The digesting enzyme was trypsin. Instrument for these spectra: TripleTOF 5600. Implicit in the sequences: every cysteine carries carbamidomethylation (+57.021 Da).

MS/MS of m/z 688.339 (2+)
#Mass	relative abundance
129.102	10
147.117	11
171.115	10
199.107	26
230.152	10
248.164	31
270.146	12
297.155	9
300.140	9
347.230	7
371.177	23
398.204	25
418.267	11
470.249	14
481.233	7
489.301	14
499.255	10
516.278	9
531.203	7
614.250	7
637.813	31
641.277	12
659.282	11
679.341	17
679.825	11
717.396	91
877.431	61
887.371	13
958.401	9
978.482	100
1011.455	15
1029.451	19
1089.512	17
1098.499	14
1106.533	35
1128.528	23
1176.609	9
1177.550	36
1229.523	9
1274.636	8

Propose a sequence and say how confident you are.
TPAQTCPMAAVTK
P(correct): 99%

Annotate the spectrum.
y1-H2O: 129.102
a2: 171.115
b2: 199.107
y2-H2O: 230.152
y2: 248.164
b3: 270.146
int. PAQ: 297.155
int. PMA: 300.140
y3: 347.230
int. PMAA: 371.177
b4: 398.204
y4: 418.267
b5-H2O: 481.233
y5: 489.301
b5: 499.255
y12²⁺: 637.813
b6-H2O: 641.277
b6: 659.282
p-H2O²⁺: 679.341
p-NH3²⁺: 679.825
y7: 717.396
y8: 877.431
b8: 887.371
b9: 958.401
y9: 978.482
b10-H2O: 1011.455
b10: 1029.451
y10-NH3: 1089.512
y10: 1106.533
b11: 1128.528
y11: 1177.550
y12: 1274.636

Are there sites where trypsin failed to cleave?
No missed cleavages.

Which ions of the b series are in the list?
b2, b3, b4, b5, b6, b8, b9, b10 and b11.

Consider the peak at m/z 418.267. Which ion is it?
The identity of the m/z 418.267 peak is y4: the last 4 residues (AVTK), charge 1+.

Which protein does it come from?
IQ domain-containing protein N (A0A8D0XMN2), residues 597 to 609; the same sequence is also encoded elsewhere (other genes: 7).